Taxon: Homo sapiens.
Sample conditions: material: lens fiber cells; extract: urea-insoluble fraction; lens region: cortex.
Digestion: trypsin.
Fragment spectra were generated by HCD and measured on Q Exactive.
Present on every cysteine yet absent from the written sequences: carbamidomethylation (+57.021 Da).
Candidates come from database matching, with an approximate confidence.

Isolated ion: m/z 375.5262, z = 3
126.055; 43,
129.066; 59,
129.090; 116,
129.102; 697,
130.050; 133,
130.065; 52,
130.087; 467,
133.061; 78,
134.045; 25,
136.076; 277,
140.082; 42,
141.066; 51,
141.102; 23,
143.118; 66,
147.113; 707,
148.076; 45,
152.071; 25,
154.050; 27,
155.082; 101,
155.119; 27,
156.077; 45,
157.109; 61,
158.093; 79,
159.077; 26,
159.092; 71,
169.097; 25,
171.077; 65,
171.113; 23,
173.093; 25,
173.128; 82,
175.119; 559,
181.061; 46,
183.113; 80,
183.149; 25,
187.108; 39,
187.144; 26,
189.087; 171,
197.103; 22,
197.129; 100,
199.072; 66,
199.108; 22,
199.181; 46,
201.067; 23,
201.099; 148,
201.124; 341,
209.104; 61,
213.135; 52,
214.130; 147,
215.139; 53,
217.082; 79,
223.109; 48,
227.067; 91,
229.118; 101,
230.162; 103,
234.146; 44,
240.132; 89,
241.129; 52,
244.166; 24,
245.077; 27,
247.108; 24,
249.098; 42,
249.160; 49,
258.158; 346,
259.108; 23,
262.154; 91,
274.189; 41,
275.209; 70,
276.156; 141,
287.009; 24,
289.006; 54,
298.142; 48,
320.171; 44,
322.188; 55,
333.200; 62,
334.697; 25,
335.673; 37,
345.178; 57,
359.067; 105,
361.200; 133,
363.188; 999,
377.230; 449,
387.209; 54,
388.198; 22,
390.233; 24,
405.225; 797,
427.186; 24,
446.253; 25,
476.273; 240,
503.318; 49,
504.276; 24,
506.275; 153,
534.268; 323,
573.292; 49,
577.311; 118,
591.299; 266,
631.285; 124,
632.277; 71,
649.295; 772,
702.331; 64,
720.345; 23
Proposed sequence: RTFEDISEK
Est. probability: 99%
Other possibilities: none
Calculated monoisotopic mass: 1123.5510 Da
Matched intensity: 64%
Bond coverage: 7 of 8
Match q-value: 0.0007
Observed mass: 1123.557 Da
Order not shown by the fragments: R1-T2
Peak annotations: y1-H2O (129.102); y1-NH3 (130.087); y1 (147.113); y3-H2O²⁺ (173.093); internal IS-CO (173.128); internal IS-H2O (183.113); internal SE-CO (189.087); internal SE-H2O (199.072); internal IS (201.124); internal SE (217.082); internal ED-H2O (227.067); internal DI (229.118); a2 (230.162); b2-NH3 (241.129); internal ED (245.077); b2 (258.158); y2 (276.156); y3-H2O (345.178); y3 (363.188); a3 (377.230); b3-NH3 (388.198); b3 (405.225); y4 (476.273); a4 (506.275); b4 (534.268); y5-H2O (573.292); y5 (591.299); b5-H2O (631.285); b5 (649.295); y6-H2O (702.331); y6 (720.345)